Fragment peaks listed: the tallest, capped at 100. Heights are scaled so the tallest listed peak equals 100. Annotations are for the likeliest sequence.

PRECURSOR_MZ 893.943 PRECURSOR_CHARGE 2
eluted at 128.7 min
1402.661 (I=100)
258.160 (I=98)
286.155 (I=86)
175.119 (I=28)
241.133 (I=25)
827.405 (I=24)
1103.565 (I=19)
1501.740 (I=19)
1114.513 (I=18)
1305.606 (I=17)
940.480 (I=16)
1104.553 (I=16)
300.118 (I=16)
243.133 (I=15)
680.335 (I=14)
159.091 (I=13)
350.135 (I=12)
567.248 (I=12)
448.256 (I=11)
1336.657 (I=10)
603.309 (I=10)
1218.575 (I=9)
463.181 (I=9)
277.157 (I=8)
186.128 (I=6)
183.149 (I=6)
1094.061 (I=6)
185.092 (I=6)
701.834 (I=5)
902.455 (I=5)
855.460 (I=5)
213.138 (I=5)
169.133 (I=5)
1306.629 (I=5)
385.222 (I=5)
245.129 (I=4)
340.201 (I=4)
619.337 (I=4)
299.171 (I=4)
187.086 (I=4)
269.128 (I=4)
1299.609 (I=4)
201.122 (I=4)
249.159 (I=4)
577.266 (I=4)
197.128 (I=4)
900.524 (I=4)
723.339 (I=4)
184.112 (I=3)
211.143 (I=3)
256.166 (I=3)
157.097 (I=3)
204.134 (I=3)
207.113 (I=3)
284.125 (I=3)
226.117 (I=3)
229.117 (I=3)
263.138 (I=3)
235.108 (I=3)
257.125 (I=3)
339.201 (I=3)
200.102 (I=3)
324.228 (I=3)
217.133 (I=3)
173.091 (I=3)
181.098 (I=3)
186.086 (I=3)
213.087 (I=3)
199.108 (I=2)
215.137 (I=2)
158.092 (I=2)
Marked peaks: y1 175.119; y4 567.248; y5 680.335; y6 827.405; y7 940.480; y9 1218.575; y10 1305.606; y11 1402.661; y11(2+) 701.834; y12 1501.740; b2 286.155; b3 385.222; y1-17 158.092; a2 258.160; PS-28 internal 157.097; VP-28 internal 169.133; PS internal 185.092; VP internal 197.128; PSD internal 300.118; PSDY internal 463.181; W immonium 159.091
Sequence: WVVPSDYLFIYNDR
ID confidence: moderate
Competing matches: WVVPSDYLFLYNDR, very low
I/L variants: identical fragment masses.

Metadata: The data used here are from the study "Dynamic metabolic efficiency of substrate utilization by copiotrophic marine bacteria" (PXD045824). Organisms in this study: Alteromonas macleodii and Ruegeria pomeroyi DSS-3. Enzymatic digestion was performed using trypsin. The instrument used was Orbitrap Fusion.